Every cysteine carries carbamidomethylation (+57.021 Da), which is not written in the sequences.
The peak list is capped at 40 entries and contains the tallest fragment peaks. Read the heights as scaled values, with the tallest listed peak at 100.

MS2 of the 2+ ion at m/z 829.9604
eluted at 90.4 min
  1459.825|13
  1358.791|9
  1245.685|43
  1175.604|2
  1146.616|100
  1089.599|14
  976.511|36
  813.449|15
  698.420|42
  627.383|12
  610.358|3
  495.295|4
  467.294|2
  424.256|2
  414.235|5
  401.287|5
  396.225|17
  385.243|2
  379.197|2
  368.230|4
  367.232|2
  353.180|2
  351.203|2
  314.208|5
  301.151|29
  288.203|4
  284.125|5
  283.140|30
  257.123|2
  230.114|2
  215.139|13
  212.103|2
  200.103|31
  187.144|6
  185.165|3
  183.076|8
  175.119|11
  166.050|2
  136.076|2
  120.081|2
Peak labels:
- y1 +R, 175.119
- y2 +L, 288.203
- y3 +I, 401.287
- y5 +PE, 627.383
- y6 +A, 698.420
- y7 +D, 813.449
- y8 +Y, 976.511
- y9 +L, 1089.599
- y10 +G, 1146.616
- y11 +V, 1245.685
- y13 +TL, 1459.825
- b2 +AQ, 200.103
- b3 +T, 301.151
- b4 +L, 414.235
- y5-NH3, 610.358
- b2-NH3, 183.076
- b3-H2O, 283.140
- b3-NH3, 284.125
- b4-H2O, 396.225
- b5-H2O, 495.295
- int TL-CO, 187.144
- int QT-H2O, 212.103
- int TL, 215.139
- int QT, 230.114
- int TLV, 314.208
- imm Y, 136.076
Leading candidate: AQTLVGLYDAPEILR (very strong)
Modified residues: none
Mass error: +1.4 ppm
Explained intensity: 92%
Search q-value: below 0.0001
Precursor neutral mass: 1657.906 Da
Residues the ladder does not order: A1-Q2, P11-E12

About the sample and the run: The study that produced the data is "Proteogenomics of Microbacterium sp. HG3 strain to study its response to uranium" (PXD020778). Material from Microbacterium sp. was analysed. Sample details: strain: HG3. The digestion used trypsin. Data acquired on Q Exactive HF.